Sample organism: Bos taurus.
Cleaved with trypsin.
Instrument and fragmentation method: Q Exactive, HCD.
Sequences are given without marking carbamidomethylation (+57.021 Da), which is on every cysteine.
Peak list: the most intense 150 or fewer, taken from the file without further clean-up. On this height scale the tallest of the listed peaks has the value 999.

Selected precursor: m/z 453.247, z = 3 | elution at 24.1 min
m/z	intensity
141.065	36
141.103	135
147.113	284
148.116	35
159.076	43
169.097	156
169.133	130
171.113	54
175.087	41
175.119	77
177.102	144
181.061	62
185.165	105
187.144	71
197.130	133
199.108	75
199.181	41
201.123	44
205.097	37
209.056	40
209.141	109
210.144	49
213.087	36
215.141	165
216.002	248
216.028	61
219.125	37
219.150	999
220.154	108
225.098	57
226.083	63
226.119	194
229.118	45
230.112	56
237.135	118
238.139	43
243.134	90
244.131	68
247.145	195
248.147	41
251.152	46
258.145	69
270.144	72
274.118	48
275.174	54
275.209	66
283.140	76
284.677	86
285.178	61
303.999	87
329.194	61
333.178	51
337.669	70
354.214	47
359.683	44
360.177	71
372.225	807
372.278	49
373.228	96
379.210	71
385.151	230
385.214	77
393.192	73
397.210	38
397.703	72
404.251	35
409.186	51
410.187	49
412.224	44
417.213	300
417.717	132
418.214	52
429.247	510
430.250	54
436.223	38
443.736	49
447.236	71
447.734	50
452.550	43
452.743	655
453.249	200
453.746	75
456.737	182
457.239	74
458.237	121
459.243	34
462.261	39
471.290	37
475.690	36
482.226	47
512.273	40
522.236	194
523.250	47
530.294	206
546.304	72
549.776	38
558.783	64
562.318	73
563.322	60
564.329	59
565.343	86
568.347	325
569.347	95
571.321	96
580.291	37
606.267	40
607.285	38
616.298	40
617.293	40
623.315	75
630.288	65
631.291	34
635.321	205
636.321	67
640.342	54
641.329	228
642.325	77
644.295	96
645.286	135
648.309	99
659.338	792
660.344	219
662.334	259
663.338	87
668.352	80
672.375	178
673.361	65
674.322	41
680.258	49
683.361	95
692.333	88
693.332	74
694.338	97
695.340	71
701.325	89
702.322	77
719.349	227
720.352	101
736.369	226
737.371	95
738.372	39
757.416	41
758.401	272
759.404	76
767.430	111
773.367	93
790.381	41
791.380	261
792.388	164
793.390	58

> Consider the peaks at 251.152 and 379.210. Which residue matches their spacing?
The two peaks differ by 128.058; this matches glutamine (Q), residue mass 128.059.

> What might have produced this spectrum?
LHQGPDAAPVPQK, almost certain, 99%

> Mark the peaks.
y1 at 147.113, y2 at 275.174, y3 at 372.225, y4 at 471.290, y5 at 568.347, y5(2+) at 284.677, b2 at 251.152, b3 at 379.210, b6 at 648.309, b7 at 719.349, b7(2+) at 360.177, b8 at 790.381, y2-NH3 at 258.145, y3-H2O at 354.214, b8-NH3 at 773.367, precursor-H2O(3+) at 447.236, precursor(3+) at 453.249, y1+i at 148.116, y5(2+)+i at 285.178, y3+i at 373.228, y5+i at 569.347, b7+i at 720.352